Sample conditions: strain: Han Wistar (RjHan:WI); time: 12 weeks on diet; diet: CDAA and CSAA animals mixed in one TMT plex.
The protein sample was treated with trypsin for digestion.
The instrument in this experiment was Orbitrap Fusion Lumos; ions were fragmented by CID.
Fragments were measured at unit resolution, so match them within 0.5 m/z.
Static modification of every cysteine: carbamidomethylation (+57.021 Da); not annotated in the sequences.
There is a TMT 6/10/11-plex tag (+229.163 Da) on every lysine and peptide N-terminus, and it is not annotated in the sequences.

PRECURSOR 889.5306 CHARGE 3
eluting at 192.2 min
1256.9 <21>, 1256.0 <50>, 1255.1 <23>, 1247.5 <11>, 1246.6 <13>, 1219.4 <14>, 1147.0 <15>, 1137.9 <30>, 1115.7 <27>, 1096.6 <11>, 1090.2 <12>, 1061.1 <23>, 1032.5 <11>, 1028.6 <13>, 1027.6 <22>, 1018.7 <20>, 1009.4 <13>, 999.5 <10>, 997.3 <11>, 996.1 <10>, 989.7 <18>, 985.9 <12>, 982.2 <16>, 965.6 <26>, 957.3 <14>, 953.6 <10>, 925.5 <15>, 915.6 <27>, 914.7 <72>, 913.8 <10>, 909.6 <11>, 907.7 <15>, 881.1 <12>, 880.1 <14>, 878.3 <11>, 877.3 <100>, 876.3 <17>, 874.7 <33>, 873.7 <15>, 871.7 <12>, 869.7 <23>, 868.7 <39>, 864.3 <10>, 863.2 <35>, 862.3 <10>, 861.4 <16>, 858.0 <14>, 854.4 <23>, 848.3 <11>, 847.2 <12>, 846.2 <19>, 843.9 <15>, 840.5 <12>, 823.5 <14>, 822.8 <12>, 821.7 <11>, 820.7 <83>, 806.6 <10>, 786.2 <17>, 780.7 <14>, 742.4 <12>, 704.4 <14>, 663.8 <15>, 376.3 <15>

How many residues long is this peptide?
Residues: 18.

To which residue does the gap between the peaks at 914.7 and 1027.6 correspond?
The spacing of 112.9 matches leucine or isoleucine (L/I), whose residue mass is 113.1.

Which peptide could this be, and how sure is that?
YGGTFQNVSVKLPITLNK, 99%

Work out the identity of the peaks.
y1 (376.3) | y4 (704.4) | y6 (914.7) | y7 (1027.6) | y9^2 (742.4) | y10^2 (786.2) | b8 (1096.6) | b11^2 (820.7) | b12^2 (877.3) | b13^2 (925.5) | b14^2 (982.2) | y6 M+1 (915.6) | y7 M+1 (1028.6)

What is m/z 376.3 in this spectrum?
m/z 376.3 is labelled y1, which refers to the last residue (K), charge 1+.

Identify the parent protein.
AP-2 complex subunit alpha-2 (Ap2a2, P18484), residues 807 to 824.

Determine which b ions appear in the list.
b8, b11, b12, b13 and b14.